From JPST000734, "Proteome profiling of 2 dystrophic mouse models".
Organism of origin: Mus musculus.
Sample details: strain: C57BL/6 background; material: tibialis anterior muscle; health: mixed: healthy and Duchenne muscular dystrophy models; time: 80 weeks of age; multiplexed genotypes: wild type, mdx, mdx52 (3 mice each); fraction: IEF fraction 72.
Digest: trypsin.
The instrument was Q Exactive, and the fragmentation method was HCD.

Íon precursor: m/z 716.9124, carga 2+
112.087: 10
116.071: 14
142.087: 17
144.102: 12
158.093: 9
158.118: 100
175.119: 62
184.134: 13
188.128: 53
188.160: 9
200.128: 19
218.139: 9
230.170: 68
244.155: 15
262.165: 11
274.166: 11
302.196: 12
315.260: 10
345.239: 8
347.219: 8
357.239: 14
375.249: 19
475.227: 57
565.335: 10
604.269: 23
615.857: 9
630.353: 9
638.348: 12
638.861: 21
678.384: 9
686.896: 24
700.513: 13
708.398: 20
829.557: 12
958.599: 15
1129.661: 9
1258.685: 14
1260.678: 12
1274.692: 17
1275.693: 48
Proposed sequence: [TMT6plex]-LK[TMT6plex]EEGNER (confidence 99%)
Modifications: a TMT 6/10/11-plex tag on the N-terminus and a TMT 6/10/11-plex tag on K2; Molecular formula: C55[13C]8H107N15[15N]2O20; Theoretical neutral mass: 1431.8087 Da; Share of listed intensity explained: 38%; Cleavages seen: 5 of 7; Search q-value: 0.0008; Taxon: Mus musculus; Stretches of unproven order: L1-K2, G5-N6
Assignments:
* 112.087 = Imm-R-NH3
* 158.093 = y1-NH3
* 175.119 = y1
* 230.170 = whole tag
* 315.260 = a1
* 475.227 = y4
* 565.335 = b6^2
* 604.269 = y5
* 700.513 = b2
* 708.398 = prec-NH3^2
* 829.557 = b3
* 958.599 = b4
* 1129.661 = b6